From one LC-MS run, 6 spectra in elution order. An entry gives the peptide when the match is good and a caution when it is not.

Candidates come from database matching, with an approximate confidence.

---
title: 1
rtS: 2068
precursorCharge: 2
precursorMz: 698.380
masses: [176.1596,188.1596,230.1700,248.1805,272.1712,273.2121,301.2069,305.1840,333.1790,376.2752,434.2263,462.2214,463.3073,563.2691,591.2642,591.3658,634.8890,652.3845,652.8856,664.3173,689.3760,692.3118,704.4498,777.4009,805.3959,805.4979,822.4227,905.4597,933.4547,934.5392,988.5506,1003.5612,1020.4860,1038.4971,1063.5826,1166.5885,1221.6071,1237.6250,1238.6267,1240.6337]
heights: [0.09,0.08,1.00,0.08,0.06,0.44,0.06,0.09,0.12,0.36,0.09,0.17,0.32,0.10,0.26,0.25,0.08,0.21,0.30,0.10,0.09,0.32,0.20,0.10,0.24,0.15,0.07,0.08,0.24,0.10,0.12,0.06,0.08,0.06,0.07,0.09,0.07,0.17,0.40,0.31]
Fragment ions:
* 376.2752 = y1 +K[TMT6plex]
* 463.3073 = y2 +S
* 591.3658 = y3 +Q
* 704.4498 = y4 +L
* 563.2691 = b3 +[TMT6plex]-M[Oxidation]AD
* 692.3118 = b4 +E
* 805.3959 = b5 +L
* 933.4547 = b6 +Q
* 1020.4860 = b7 +S
* 664.3173 = a4
* 777.4009 = a5
* 905.4597 = a6
* 689.3760 = precursor-18^2+
* 230.1700 = cleaved tag
Putative peptide: [TMT6plex]-M[Oxidation]ADELQSK[TMT6plex] (0.75)

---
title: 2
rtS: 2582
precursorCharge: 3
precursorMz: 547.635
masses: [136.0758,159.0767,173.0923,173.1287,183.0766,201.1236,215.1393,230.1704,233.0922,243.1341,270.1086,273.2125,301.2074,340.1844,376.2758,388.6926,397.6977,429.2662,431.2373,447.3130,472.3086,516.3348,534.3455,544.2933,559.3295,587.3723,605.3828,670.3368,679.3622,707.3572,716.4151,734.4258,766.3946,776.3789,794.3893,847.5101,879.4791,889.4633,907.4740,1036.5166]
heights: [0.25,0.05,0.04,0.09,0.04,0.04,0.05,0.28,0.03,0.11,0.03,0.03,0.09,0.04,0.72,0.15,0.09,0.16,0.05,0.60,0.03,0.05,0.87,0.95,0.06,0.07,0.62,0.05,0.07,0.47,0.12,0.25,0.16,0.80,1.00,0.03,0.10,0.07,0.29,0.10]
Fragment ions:
* 376.2758 = y1 +K[TMT6plex]
* 447.3130 = y2 +A
* 534.3455 = y3 +S
* 605.3828 = y4 +A
* 734.4258 = y5 +E
* 847.5101 = y6 +L
* 707.3572 = b5
* 794.3893 = b6 +S
* 907.4740 = b7 +L
* 1036.5166 = b8 +E
* 516.3348 = y3-18
* 587.3723 = y4-18
* 716.4151 = y5-18
* 776.3789 = b6-18
* 889.4633 = b7-18
* 679.3622 = a5
* 766.3946 = a6
* 879.4791 = a7
* 159.0767 = int(AS)
* 173.0923 = int(AT)
* 173.1287 = int(SL-28)
* 201.1236 = int(SL)
* 215.1393 = int(LE-28)
* 243.1341 = int(LE)
* 230.1704 = cleaved tag
Putative peptide: [TMT6plex]-MATSSSLEASAK[TMT6plex] (0.75)

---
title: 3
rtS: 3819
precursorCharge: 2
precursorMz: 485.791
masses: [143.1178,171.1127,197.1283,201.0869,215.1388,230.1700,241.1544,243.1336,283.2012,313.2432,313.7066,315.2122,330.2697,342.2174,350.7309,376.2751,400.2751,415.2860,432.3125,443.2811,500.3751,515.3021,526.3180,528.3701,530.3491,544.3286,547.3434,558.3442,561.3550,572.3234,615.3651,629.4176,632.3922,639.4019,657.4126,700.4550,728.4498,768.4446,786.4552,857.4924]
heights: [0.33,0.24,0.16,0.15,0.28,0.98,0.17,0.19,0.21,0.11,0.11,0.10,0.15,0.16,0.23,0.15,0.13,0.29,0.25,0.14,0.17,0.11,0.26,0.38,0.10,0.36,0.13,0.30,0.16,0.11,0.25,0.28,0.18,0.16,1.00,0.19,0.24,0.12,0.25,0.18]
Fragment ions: nothing assigned
Putative peptide: not identified

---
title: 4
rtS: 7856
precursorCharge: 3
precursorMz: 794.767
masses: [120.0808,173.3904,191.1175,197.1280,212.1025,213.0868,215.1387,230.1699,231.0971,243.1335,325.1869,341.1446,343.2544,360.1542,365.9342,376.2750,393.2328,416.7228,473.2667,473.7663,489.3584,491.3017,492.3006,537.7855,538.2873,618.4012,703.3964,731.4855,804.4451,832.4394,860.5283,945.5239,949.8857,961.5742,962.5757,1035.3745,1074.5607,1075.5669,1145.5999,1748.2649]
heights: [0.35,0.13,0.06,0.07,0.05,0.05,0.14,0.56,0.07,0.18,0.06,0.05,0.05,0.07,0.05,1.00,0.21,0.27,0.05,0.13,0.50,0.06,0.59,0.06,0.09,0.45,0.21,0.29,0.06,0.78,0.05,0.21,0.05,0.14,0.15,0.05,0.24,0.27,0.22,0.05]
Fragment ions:
* 376.2750 = y1 +K[TMT6plex]
* 489.3584 = y2 +I
* 618.4012 = y3 +E
* 731.4855 = y4 +I
* 860.5283 = y5 +E
* 961.5742 = y6 +T
* 393.2328 = b1 +[TMT6plex]-Y
* 492.3006 = b2 +V
* 703.3964 = b4 +PN
* 832.4394 = b5 +E
* 945.5239 = b6 +L
* 1074.5607 = b7 +E
* 1145.5999 = b8 +A
* 804.4451 = a5
* 197.1280 = int(VP)
* 212.1025 = int(PN)
* 213.0868 = int(ET-18)
* 215.1387 = int(EL-28)
* 231.0971 = int(ET)
* 243.1335 = int(EL)
* 341.1446 = int(PNE)
* 120.0808 = Imm-F
* 230.1699 = cleaved tag
* 962.5757 = y6 M+1
* 1075.5669 = b7 M+1
Putative peptide: [TMT6plex]-YVPNELEAFETEIEIK[TMT6plex] (0.99)
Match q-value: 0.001
Order taken from the database: P3-N4, F9-E10

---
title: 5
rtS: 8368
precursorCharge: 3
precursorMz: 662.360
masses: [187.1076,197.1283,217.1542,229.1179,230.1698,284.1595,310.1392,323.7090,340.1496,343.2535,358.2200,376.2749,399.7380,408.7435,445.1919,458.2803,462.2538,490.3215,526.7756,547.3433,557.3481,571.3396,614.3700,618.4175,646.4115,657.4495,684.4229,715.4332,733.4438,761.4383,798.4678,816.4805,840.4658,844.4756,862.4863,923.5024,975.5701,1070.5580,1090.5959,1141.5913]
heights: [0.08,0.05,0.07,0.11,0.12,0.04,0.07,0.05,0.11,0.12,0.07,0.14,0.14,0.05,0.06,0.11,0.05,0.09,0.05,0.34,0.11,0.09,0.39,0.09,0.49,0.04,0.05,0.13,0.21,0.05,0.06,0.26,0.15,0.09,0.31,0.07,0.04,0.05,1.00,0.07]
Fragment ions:
* 376.2749 = y1 +K[TMT6plex]
* 816.4805 = b6
* 923.5024 = y6-18
* 462.2538 = y6-18^2+
* 798.4678 = b6-18
* 230.1698 = cleaved tag
Putative peptide: [TMT6plex]-ESVLGTIDEAM[Oxidation]FAK[TMT6plex] (0.50)

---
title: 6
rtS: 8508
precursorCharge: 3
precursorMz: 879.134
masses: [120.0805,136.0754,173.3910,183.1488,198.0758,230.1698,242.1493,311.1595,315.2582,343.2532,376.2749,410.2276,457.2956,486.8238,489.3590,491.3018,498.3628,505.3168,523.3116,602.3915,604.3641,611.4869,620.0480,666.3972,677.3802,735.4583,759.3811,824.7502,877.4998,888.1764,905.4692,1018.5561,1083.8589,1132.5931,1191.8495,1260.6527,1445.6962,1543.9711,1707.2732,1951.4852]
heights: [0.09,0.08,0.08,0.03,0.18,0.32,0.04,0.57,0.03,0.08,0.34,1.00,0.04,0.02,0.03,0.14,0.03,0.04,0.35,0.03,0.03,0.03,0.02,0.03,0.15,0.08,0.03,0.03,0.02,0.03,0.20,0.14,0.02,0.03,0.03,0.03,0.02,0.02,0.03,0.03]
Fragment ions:
* 376.2749 = y1 +K[TMT6plex]
* 491.3018 = y2 +D
* 677.3802 = y3 +W
* 877.4998 = y5 +SL
* 343.2532 = b1 +[TMT6plex]-L
* 457.2956 = b2 +N
* 604.3641 = b3 +F
* 905.4692 = b5 +WD
* 1018.5561 = b6 +L
* 1132.5931 = b8 +GG
* 1260.6527 = b9 +Q
* 315.2582 = a1
* 120.0805 = Imm-F
* 230.1698 = cleaved tag
Putative peptide: [TMT6plex]-LNFWDLGGQQELQSLWDK[TMT6plex] (0.99)
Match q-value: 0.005
Order taken from the database: W4-D5, Q10-Q13, S14-L15

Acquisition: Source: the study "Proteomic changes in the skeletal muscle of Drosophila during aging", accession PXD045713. Material from Drosophila melanogaster was analysed. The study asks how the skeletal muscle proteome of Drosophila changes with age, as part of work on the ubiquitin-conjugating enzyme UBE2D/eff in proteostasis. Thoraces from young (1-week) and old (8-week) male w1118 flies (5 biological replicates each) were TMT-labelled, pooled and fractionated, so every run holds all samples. Experimental condition: run type: fraction series; strain: w1118; material: thorax (skeletal muscle), male; mixed conditions: age 1 week and 8 weeks; fraction: 9. Proteins were subjected to digestion with trypsin. The fragmentation method was HCD, and the measurements were made on Orbitrap Fusion.